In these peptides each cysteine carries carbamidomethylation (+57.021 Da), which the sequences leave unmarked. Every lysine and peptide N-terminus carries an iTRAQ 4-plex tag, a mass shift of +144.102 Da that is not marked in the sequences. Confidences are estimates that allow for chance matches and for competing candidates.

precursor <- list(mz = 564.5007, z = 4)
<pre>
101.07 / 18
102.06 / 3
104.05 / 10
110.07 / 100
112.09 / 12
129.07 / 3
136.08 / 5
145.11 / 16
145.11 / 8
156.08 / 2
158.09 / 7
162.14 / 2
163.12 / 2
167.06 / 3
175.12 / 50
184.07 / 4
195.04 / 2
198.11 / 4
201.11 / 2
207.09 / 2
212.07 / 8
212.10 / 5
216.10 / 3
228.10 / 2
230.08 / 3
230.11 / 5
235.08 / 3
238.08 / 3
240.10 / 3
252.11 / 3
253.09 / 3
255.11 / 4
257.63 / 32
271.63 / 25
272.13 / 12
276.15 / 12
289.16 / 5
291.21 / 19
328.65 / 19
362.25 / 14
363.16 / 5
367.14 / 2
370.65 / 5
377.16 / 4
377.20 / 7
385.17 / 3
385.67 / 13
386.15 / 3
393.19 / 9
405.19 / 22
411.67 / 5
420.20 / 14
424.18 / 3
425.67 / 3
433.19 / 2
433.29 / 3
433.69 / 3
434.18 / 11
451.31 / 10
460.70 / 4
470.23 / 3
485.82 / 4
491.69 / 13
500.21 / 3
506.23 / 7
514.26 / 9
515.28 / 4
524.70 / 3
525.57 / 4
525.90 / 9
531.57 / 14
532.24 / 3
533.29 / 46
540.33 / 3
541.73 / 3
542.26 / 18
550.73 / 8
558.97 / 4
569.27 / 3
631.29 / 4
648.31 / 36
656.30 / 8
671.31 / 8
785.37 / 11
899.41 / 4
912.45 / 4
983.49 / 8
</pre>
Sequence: MEHNNNDTQQNHDLMNR
How sure: high
Mods: only the fixed ones; Monoisotopic mass: 2253.9725 Da; Precursor error: +0.5 ppm; Bonds covered: 14 of 16; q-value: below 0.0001; Precursor neutral mass: 2253.974 Da
Identified fragments:
immonium Q 101.07
immonium E 102.06
immonium M 104.05
immonium H 110.07
immonium R-NH3 112.09
whole tag 145.11
y1-NH3 158.09
y1 175.12
TQ-H2O internal 212.10
ND internal 230.08
TQ internal 230.11
HN internal 252.11
HD internal 253.09
b3²⁺ 271.63
y2-NH3 272.13
b1 276.15
y2 289.16
b4²⁺ 328.65
NHD internal 367.14
b5-NH3²⁺ 377.16
a2 377.20
b5²⁺ 385.67
y6²⁺ 393.19
b2 405.19
y3 420.20
b6-H2O²⁺ 433.69
b6-NH3²⁺ 434.18
b7-NH3²⁺ 491.69
b7²⁺ 500.21
a3 514.26
y4-H2O 515.28
y4 533.29
b8-H2O²⁺ 541.73
b3 542.26
b8²⁺ 550.73
y9-H2O²⁺ 569.27
y5-NH3 631.29
y5 648.31
b4 656.30
y6 785.37
y7 899.41

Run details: Organism of origin: Mus musculus. Sample details: material: primary astrocytes; extract: singly phosphorylated peptides; fraction: 2. Proteins were cut into peptides with trypsin. For these measurements the instrument was Q Exactive.